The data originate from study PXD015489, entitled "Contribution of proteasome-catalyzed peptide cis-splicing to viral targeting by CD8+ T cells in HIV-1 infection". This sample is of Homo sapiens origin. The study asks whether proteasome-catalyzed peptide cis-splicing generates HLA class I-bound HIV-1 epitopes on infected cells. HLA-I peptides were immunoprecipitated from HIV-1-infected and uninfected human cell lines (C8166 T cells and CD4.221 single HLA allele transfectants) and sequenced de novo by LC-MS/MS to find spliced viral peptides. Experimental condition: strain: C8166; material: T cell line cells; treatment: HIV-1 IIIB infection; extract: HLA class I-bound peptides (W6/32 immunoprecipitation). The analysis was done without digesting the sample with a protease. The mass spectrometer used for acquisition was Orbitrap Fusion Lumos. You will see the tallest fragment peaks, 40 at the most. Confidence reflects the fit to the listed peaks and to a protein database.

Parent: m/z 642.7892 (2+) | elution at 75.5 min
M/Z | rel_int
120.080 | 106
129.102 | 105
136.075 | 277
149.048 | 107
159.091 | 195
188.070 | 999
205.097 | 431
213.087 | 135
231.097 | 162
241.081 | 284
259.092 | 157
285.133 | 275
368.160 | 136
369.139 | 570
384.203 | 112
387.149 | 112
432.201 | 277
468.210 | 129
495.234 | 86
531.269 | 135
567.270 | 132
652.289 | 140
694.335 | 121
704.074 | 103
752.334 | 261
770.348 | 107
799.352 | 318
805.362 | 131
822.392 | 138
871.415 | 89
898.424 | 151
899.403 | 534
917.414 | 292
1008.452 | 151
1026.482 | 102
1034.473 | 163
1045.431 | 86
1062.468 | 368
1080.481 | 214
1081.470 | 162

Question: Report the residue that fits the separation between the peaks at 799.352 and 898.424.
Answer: Spacing 99.072 -> valine (V), residue mass 99.068.

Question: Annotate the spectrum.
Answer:
  205.10 y1 +W
  368.16 y2 +Y
  652.29 y4 +HF
  799.35 y5 +F
  898.42 y6 +V
  1026.48 y7 +Q
  259.09 b2 +EE
  387.15 b3 +Q
  770.35 b6 +VFH
  917.41 b7 +F
  1080.48 b8 +Y
  241.08 b2-18
  369.14 b3-18
  468.21 b4-18
  752.33 b6-18
  899.40 b7-18
  1062.47 b8-18
  231.10 a2
  285.13 internal FH
  384.20 internal VFH
  432.20 internal FHF
  531.27 internal VFHF
  120.08 immonium F
  136.08 immonium Y
  159.09 immonium W

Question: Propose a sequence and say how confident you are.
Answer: EEQVFHFYW
Probability: 99%

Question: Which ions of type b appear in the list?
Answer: b2, b3, b6, b7 and b8.